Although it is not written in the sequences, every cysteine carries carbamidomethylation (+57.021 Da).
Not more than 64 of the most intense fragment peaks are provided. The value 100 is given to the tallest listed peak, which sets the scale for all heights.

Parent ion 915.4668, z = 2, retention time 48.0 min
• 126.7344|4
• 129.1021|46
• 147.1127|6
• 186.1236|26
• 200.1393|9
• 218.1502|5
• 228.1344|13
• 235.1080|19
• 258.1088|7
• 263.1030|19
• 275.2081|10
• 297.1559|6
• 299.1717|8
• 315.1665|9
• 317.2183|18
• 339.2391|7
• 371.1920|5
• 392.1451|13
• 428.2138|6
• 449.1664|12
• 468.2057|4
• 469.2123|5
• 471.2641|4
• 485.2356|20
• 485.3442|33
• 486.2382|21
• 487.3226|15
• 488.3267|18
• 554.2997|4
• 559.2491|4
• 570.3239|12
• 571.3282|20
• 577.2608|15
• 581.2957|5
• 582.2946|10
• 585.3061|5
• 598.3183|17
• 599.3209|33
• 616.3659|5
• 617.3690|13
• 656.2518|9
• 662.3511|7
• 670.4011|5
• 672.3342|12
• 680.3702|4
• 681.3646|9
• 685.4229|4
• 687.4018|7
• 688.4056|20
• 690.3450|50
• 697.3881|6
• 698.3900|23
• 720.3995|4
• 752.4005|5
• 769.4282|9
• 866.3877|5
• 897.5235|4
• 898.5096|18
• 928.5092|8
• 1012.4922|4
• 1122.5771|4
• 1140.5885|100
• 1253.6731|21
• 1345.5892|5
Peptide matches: {"DFEGKIPDNEAEPIKK": "99%"}
PTMs: none
Theoretical neutral mass: 1828.9207 Da
Intensity explained: 49%
Cleavages seen: 10 of 15
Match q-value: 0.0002
Matched peaks:
1140.59  y10
690.35  b6
129.10  y1-H2O
485.34  y4
1253.67  y11
235.11  a2
263.10  b2
577.26  b5
392.15  b3
672.33  b6-H2O
449.17  b4
275.21  y2
315.17  EGK internal
656.25  PDNEAE internal
928.51  y8
339.24  KIP internal
662.35  a6
297.16  EGK-H2O internal
147.11  y1
1345.59  b12
1122.58  y10-H2O
685.42  y6
559.25  b5-H2O

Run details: Protease used: trypsin. Instrument: Orbitrap Exploris 480; fragmentation: HCD.